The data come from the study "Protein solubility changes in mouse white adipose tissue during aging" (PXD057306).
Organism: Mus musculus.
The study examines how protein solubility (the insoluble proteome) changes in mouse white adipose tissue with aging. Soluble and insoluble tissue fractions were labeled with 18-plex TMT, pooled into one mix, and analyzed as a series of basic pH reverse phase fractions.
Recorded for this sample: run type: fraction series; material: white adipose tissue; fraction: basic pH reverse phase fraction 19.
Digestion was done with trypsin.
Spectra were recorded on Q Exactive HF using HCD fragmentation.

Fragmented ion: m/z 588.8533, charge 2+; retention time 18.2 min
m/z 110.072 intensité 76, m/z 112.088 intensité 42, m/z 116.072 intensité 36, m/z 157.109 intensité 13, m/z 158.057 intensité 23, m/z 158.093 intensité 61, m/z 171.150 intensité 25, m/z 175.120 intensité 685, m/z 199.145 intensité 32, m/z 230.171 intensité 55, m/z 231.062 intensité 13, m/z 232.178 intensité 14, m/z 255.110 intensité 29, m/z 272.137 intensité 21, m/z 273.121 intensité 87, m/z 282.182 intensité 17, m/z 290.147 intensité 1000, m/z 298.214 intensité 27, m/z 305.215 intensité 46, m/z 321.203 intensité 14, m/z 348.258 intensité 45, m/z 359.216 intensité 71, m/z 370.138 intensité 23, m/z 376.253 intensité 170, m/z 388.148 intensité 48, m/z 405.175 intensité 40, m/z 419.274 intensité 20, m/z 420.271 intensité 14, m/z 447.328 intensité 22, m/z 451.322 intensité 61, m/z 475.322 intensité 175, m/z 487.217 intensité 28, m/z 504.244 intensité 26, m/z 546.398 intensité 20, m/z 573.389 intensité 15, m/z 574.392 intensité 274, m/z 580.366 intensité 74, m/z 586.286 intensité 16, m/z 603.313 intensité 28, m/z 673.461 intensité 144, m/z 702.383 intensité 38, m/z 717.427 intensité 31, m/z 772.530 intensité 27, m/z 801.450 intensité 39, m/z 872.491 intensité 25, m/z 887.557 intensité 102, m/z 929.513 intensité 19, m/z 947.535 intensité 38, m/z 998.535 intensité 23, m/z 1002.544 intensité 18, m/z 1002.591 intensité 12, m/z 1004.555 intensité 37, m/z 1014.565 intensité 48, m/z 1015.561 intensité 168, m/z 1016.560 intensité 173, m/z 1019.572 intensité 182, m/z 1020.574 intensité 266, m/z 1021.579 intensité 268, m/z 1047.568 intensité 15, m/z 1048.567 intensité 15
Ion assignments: 175.120 = y1 +R | 290.147 = y2 +D | 405.175 = y3 +D | 504.244 = y4 +V | 603.313 = y5 +V | 702.383 = y6 +V | 801.450 = y7 +V | 376.253 = b1 +[TMTpro]-A | 475.322 = b2 +V | 574.392 = b3 +V | 673.461 = b4 +V | 772.530 = b5 +V | 887.557 = b6 +D | 1002.591 = b7 +D | 157.109 = y1-H2O | 158.093 = y1-NH3 | 272.137 = y2-H2O | 273.121 = y2-NH3 | 388.148 = y3-NH3 | 487.217 = y4-NH3 | 586.286 = y5-NH3 | 348.258 = a1 | 447.328 = a2 | 546.398 = a3 | 171.150 = VV-CO internal | 199.145 = VV internal | 231.062 = DD internal | 298.214 = VVV internal | 112.088 = immonium R-NH3 | 305.215 = tag ion
Best match: [TMTpro]-AVVVVDDR
Certainty: 0.99
Precursor error: +7.3 ppm
Matched intensity: 64%
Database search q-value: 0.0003
Protein: Paraspeckle component 1 (Pspc1, Q8R326)
Precursor neutral mass: 1175.692 Da
Residues whose order the peaks leave open: none